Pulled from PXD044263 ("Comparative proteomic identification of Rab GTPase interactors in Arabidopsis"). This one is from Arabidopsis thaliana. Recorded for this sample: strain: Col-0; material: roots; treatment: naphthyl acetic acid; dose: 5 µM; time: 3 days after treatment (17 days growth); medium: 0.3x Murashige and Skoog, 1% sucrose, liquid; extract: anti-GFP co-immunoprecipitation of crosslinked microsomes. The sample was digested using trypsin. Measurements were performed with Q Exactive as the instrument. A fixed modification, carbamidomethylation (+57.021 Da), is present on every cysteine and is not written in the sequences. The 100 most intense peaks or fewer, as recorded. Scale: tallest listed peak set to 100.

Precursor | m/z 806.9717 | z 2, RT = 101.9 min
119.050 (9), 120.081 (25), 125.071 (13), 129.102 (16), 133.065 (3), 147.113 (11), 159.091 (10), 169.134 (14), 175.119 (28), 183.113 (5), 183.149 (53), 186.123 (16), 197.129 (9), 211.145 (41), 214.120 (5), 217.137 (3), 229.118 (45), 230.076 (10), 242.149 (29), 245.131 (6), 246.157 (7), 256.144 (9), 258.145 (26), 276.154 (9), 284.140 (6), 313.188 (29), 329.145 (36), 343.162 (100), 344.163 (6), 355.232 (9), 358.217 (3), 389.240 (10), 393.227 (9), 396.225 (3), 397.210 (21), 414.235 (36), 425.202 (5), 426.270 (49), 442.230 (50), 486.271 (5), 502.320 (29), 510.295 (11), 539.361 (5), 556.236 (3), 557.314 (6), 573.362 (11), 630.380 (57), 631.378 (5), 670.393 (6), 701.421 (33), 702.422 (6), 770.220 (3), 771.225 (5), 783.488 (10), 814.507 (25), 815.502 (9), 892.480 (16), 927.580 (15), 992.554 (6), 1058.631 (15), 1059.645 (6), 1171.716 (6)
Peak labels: 343.162 (b(3)), 630.380 (y(6)), 442.230 (b(4)), 229.118 (b(2)), 329.145 (int(DNV)), 414.235 (a(4)), 701.421 (y(7)), 502.320 (y(4)), 313.188 (int(LAGA)), 242.149 (int(LAG)), 258.145 (y(2)-H2O), 814.507 (y(8)), 129.102 (y(1)-H2O), 186.123 (int(NV-CO)), 927.580 (y(9)), 1058.631 (y(10)), 573.362 (y(5)), 147.113 (y(1)), 389.240 (y(3)), 230.076 (int(DN)), 276.154 (y(2)), 355.232 (int(ILAG)), 1171.716 (y(11)), 245.131 (int(LM)), 702.422 (y(7) isotope), 344.163 (b(3) isotope), 214.120 (int(NV)), 425.202 (b(4)-NH3), 358.217 (int(LMI)), 217.137 (int(LM-CO))
Peptide call: LDNVLMILAGALLEK - 0.99
Molecular formula: C73H129N17O21S; Calculated mass: 1611.9270 Da; Precursor error: +1.2 ppm; Matched intensity: 62%; Backbone bonds with an ion: 13 of 14; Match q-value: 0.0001; Precursor neutral mass: 1611.929 Da; Residues the ladder does not order: L1-D2